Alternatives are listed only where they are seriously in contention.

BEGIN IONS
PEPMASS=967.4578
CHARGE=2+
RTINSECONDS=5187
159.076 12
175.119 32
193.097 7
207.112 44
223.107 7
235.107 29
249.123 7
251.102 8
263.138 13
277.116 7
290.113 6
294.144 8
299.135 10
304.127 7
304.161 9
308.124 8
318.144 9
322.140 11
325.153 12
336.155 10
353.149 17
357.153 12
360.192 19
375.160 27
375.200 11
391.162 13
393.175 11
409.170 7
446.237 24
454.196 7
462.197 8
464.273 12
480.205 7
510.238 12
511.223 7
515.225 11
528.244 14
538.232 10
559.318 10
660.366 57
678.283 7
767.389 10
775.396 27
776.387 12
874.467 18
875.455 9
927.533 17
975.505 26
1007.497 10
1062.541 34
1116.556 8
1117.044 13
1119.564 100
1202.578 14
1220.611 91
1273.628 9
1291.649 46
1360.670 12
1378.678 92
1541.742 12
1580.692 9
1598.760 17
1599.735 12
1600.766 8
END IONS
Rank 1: SFTGYSATGSTVDTLAAER
Estimated probability: 99%
Alternative assignments: none
Mods: none | Chemical formula: C82H128N22O32 | Calculated mass: 1932.9065 Da | Precursor mass error: -2.8 ppm | Intensity explained: 70% | Bonds covered: 17 of 18 | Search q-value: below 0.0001 | Protein match: Lipoprotein, putative (SPO3433, Q5LMX9) | Protein positions: 119-137 | Neutral mass: 1932.901 Da
Labelled peaks:
159.076,int. TG
175.119,y1
207.112,a2
223.107,int. YS-CO
235.107,b2
249.123,int. FT
251.102,int. YS
290.113,int. GYS-H2O
304.127,int. TGY-H2O
304.161,y2
308.124,int. GYS
318.144,b3-H2O
322.140,int. TGY
336.155,b3
375.200,y3
393.175,b4
409.170,int. TGYS
446.237,y4
538.232,b5-H2O
559.318,y5
660.366,y6
775.396,y7
874.467,y8
975.505,y9
1062.541,y10
1119.564,y11
1220.611,y12
1273.628,y13-H2O
1291.649,y13
1360.670,y14-H2O
1378.678,y14
1541.742,y15
1598.760,y16

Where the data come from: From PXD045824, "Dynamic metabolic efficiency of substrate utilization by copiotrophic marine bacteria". Organisms in this study: Alteromonas macleodii and Ruegeria pomeroyi DSS-3. Sample conditions: strain: DSS-3; material: cells; medium: acetate. Proteins were digested with trypsin. Spectra from Orbitrap Fusion.